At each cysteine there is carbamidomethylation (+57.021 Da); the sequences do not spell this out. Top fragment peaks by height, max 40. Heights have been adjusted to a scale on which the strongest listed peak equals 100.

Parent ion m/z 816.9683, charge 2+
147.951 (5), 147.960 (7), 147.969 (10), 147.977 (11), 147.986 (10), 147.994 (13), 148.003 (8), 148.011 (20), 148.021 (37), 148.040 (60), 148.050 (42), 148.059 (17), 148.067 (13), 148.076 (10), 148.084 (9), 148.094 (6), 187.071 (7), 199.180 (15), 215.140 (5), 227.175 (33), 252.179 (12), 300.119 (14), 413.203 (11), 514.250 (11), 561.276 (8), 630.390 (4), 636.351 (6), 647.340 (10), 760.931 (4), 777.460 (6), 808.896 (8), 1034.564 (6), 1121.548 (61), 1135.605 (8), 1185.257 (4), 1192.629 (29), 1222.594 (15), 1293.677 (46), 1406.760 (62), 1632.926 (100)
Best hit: LLITGTEQFNQK[Label:13C(6)15N(2)]PK[Label:13C(6)15N(2)]
Chance of being right: 99%
Modifications: a heavy SILAC label on K12 and a heavy SILAC label on K14
Chemical formula: C61[13C]12H121N15[15N]4O22
Precursor error: +0.2 ppm
Intensity explained: 43%
Cleavages seen: 8 of 13
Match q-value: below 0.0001
Source protein: Golgi-specific brefeldin A-resistance guanine nucleotide exchange factor 1 (GBF1, Q92538)
Protein positions: 703-716
Organism: Homo sapiens
Neutral mass: 1631.922 Da
Order not fixed by the main ion series: E7-Q8, N10-K12, P13-K14
Peak labels: 199.180 [a2], 227.175 [b2], 252.179 [y2], 630.390 [y5], 647.340 [y11++], 777.460 [y6], 1034.564 [y8], 1135.605 [y9], 1192.629 [y10], 1293.677 [y11], 1406.760 [y12], 1632.926 [parent]

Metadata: Organism of origin: Homo sapiens. The digesting enzyme was trypsin. Instrument used: Orbitrap Fusion Lumos. Peaks come from MaxQuant's processed lists, in which most multiply charged fragments are given as 1+.